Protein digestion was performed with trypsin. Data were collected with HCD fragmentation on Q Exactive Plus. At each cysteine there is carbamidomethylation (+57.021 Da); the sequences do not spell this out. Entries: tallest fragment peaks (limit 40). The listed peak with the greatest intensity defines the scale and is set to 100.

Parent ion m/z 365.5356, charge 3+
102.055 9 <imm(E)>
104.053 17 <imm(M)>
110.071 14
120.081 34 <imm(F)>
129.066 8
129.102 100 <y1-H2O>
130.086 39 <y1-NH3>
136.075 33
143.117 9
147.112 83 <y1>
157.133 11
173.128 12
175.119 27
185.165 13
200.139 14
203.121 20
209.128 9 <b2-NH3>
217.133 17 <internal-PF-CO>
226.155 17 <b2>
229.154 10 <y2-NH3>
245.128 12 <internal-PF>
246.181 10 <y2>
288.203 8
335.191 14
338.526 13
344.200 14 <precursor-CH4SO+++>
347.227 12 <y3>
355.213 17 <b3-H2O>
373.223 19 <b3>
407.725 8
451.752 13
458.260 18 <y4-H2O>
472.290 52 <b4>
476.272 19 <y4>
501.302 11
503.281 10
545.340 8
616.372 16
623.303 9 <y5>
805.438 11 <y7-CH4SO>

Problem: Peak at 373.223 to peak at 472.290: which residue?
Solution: The gap comes to 99.067. The residue that fits is valine (V), residue mass 99.068.

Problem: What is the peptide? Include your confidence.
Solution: KPFVM(ox)ETVK, 99%

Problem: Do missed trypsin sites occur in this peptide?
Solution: None.

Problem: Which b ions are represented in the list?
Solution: b2, b3 and b4.

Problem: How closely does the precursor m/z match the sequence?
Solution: The calculated m/z comes out at 365.5353, for an error of +0.7 ppm.